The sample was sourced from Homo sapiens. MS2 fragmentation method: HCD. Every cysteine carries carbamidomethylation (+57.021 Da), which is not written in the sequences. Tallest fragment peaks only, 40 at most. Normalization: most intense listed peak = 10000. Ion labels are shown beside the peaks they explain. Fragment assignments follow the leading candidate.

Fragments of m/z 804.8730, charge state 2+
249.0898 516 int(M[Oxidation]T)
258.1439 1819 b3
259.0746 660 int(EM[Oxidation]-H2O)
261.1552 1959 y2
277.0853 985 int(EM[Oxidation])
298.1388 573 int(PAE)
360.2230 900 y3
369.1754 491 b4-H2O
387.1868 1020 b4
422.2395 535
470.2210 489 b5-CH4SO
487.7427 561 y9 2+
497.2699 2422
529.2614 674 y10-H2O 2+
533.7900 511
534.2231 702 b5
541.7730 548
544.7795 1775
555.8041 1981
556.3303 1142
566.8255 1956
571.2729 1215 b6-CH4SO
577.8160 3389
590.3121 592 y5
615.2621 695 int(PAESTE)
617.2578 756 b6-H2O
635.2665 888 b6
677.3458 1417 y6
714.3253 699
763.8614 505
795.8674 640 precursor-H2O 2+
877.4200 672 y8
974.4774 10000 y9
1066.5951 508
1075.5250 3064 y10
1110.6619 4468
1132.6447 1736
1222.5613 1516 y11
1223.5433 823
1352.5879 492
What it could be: {"SGIEM[Oxidation]TPAESTEVNK": "confident, 99%"}
Modifications: oxidation on M5 | Cleavages seen: 9 of 14 | Protein's organism: Homo sapiens | Order taken from the database: S1-I3, A8-E9, T11-E12, N14-K15